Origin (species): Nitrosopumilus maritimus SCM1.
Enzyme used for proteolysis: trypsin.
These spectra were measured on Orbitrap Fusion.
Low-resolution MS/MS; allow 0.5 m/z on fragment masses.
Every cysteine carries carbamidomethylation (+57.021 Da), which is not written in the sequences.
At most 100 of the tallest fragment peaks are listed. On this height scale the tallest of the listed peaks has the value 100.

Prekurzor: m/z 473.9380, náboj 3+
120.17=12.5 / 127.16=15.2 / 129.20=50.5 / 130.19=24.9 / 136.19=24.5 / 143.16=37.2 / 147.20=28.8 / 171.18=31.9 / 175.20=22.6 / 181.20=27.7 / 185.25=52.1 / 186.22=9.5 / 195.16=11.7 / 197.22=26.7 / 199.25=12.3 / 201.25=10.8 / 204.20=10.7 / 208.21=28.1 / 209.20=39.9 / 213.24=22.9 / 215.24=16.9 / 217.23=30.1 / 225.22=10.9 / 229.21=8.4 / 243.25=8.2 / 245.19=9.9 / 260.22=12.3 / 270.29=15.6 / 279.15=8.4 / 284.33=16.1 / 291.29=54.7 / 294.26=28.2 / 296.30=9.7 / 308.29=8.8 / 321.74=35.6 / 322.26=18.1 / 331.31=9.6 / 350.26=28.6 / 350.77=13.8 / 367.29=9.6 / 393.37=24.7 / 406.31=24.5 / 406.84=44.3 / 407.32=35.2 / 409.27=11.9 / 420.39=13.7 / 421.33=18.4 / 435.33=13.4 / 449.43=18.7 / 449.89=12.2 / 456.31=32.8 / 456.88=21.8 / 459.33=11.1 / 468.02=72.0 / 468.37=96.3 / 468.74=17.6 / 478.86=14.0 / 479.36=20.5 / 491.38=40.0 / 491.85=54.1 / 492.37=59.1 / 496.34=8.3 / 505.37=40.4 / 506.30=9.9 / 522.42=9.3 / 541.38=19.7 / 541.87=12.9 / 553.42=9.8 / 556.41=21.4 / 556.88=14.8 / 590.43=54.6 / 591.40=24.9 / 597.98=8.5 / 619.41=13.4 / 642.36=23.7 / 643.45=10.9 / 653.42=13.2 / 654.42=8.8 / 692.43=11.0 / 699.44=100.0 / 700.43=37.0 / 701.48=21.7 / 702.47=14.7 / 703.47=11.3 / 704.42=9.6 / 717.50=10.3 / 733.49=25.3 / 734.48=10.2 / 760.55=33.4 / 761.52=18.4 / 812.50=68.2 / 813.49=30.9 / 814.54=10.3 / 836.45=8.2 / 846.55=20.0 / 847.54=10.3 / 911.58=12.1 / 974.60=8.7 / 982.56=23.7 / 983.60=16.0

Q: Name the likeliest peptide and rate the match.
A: QPIVAVLGHVDSGK
Certainty: 0.99

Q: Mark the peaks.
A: 129.20 y1-H2O, 147.20 y1, 204.20 y2, 208.21 b2-H2O, 209.20 b2-NH3, 291.29 y3, 321.74 y6++, 350.26 y7++, 406.31 y4, 406.84 y8++, 420.39 b4-H2O, 421.33 b4-NH3, 456.31 y9++, 468.37 p-H2O+++, 491.85 y10++, 505.37 y5, 506.30 y5 13C, 541.38 y11++, 590.43 b6-H2O, 597.98 y12++, 642.36 y6, 643.45 y6 13C, 699.44 y7, 700.43 y7 13C, 812.50 y8, 813.49 y8 13C, 911.58 y9, 982.56 y10, 983.60 y10 13C

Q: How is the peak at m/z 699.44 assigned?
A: At m/z 699.44: y7, corresponding to the last 7 residues (GHVDSGK), charge 1+.

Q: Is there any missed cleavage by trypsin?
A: No missed sites.

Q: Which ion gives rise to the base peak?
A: The peak at m/z 699.44 is y7: the last 7 residues (GHVDSGK), charge 1+.

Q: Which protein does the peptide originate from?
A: Probable translation initiation factor IF-2 (infB, A9A2Z7), residues 5 to 18.